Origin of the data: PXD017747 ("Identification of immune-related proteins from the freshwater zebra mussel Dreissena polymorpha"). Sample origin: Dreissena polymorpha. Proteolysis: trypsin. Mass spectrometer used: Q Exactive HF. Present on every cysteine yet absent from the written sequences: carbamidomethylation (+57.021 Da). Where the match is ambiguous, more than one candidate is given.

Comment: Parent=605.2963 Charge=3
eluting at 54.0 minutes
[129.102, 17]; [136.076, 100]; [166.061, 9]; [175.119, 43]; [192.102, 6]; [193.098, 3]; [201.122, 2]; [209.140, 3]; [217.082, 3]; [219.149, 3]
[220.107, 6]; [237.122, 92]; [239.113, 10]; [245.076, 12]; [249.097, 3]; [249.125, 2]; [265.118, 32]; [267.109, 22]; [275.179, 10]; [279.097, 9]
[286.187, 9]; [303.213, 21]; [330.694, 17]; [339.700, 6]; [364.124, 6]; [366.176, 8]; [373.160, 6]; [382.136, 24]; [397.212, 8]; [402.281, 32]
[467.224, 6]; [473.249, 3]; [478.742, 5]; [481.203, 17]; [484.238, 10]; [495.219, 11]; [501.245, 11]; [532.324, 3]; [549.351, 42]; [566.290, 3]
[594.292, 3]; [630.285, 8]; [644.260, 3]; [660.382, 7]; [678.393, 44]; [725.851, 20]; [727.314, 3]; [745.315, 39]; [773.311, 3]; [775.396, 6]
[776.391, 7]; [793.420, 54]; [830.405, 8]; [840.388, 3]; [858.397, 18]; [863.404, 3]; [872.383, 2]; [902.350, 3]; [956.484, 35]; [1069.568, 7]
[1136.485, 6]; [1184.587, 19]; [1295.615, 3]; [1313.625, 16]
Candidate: TYVHEDIYDEFVKR
Confidence in the match: 99%
PTMs: none
Calculated monoisotopic mass: 1812.8683 Da
Intensity explained: 91%
Order not shown by the fragments: T1-Y2
Matched peaks: immonium Y 136.076; y1 175.119; internal ED-CO 217.082; a2 237.122; internal HE-CO 239.113; internal ED 245.076; internal HE-H2O 249.097; b2 265.118; internal HE 267.109; y4²⁺ 275.179; internal YD 279.097; y2-NH3 286.187; y2 303.213; y5-H2O²⁺ 330.694; y5²⁺ 339.700; internal HED-H2O 364.124; internal VHE 366.176; b6²⁺ 373.160; internal HED 382.136; y6²⁺ 397.212; y3 402.281; a4 473.249; y7²⁺ 478.742; internal VHED 481.203; y11³⁺ 484.238; internal HEDI 495.219; b4 501.245; y4-NH3 532.324; y4 549.351; b5 630.285; y5-H2O 660.382; y5 678.393; y11²⁺ 725.851; b6 745.315; y6-NH3 776.391; y6 793.420; a7 830.405; b7-H2O 840.388; b7 858.397; y7 956.484; y8 1069.568; b9 1136.485; y9 1184.587; y10-H2O 1295.615; y10 1313.625